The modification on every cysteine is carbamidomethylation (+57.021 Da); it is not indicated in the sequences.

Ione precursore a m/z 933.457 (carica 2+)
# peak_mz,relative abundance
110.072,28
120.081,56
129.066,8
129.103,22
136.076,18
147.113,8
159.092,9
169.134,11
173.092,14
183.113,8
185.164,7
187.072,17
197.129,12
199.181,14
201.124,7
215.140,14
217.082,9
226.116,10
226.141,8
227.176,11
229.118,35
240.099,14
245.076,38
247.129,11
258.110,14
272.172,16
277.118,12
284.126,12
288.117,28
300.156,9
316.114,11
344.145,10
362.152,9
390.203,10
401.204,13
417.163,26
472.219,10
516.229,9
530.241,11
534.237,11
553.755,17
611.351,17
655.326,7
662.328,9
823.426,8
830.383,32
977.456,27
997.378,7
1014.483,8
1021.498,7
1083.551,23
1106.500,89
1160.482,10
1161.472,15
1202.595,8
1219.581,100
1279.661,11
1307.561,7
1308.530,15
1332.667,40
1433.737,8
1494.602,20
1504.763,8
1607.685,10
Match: KSEEENLFEIITADEV
Confidence: 99%
Modified residues: none; Formula: C81H128N18O32; Monoisotopic mass: 1864.8942 Da; Protein: Pleckstrin (PLEK, P08567); Position in protein: 308-323; Taxon: Homo sapiens; Measured neutral mass: 1864.899 Da; Order not fixed by the main ion series: K1-L7, E15-V16
Interpreted peaks: imm. F = 120.081, int(TA) = 173.092, int(AD) = 187.072, int(IT-H2O) = 197.129, int(II-CO) = 199.181, int(IT) = 215.140, int(SE) = 217.082, int(II) = 227.176, y2-H2O+ = 229.118, int(DE) = 245.076, y2+ = 247.129, int(FE) = 277.118, int(TAD) = 288.117, int(ADE) = 316.114, y3-H2O+ = 344.145, y3+ = 362.152, int(LFE) = 390.203, int(ITAD) = 401.204, int(TADE) = 417.163, y5-H2O+ = 516.229, y5+ = 534.237, b9++ = 553.755, b7+ = 830.383, b8+ = 977.456, b9+ = 1106.500, b10+ = 1219.581, b11+ = 1332.667, b12+ = 1433.737, b13+ = 1504.763

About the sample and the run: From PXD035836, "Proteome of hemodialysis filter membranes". Material from Homo sapiens was analysed. The protease here was trypsin. Dissociation method: HCD.